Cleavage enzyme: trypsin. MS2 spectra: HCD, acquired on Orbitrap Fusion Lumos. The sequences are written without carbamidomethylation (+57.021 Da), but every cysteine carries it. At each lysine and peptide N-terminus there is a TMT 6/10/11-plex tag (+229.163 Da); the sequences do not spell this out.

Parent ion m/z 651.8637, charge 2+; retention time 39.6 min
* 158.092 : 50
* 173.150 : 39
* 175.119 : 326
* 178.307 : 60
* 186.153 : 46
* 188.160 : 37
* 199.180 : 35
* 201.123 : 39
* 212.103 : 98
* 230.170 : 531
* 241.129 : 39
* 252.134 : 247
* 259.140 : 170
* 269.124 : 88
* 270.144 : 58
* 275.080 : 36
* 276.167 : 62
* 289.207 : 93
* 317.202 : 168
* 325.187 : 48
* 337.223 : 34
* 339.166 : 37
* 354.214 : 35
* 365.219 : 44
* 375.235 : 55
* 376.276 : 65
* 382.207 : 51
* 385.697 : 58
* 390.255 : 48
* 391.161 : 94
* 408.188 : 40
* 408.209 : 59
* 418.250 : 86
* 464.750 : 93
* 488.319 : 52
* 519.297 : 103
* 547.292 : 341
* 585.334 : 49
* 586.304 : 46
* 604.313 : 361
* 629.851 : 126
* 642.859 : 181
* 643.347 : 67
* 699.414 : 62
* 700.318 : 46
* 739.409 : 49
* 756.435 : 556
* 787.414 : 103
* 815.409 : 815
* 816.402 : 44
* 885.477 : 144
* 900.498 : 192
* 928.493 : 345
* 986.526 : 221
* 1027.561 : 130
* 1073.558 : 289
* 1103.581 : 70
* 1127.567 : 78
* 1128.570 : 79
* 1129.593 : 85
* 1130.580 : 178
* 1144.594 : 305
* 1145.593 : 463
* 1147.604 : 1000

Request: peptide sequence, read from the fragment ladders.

The precursor m/z of 651.8637 at charge 2+ translates to a neutral mass of 1301.713 Da.

We read the y series from the C-terminus, starting from water plus a proton (19.018):
y1 175.119: +156.101 = R
y2 276.167: +101.048 = T
y3 375.235: +99.068 = V
y4 488.319: +113.084 = L/I
y6 699.414: +211.095 = a gap, perhaps N + P
y7 756.435: +57.021 = G
y8 885.477: +129.042 = E
y9 986.526: +101.049 = T
Spacing between the final y ion and MH+: 316.19 = S with the terminal +229.16

The b ions, taken from the N-terminus, build up from a proton (1.007):
b1 317.202: +316.195 = S with the terminal +229.16
b2 418.250: +101.048 = T
b3 547.292: +129.042 = E
b4 604.313: +57.021 = G
b6 815.409: +211.096 = a gap, perhaps N + P
b7 928.493: +113.084 = L/I
b8 1027.561: +99.068 = V
From the final b ion to the full peptide (MH+, water subtracted): 257.15 = a gap, perhaps R + T

That gives STEG<gap 211.096>LVTR; these steps do not settle the rest. L stands for leucine or isoleucine, which have the same mass.

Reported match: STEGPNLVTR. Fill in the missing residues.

211.096 Da is PN, whose residues add up to 211.096.
Calculated mass 1301.714 Da; observed 1301.713 Da.

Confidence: 0.99
Fragment matches: 815.409 = b6; 756.435 = y7; 230.170 = tag ion; 604.313 = b4; 928.493 = b7; 547.292 = b3; 175.119 = y1; 986.526 = y9; 900.498 = a7; 642.859 = p-18^2; 259.140 = y2-17; 317.202 = b1; 885.477 = y8; 1027.561 = b8; 519.297 = a3; 787.414 = a6; 212.103 = internal-PN; 289.207 = a1; 269.124 = internal-GPN; 418.250 = b2; 643.347 = p-17^2; 699.414 = y6; 276.167 = y2; 375.235 = y3; 488.319 = y4; 382.207 = internal-GPNL; 158.092 = y1-17; 739.409 = y7-17; 585.334 = y5-17; 325.187 = internal-PNL; 390.255 = a2; 586.304 = b4-18; 201.123 = internal-VT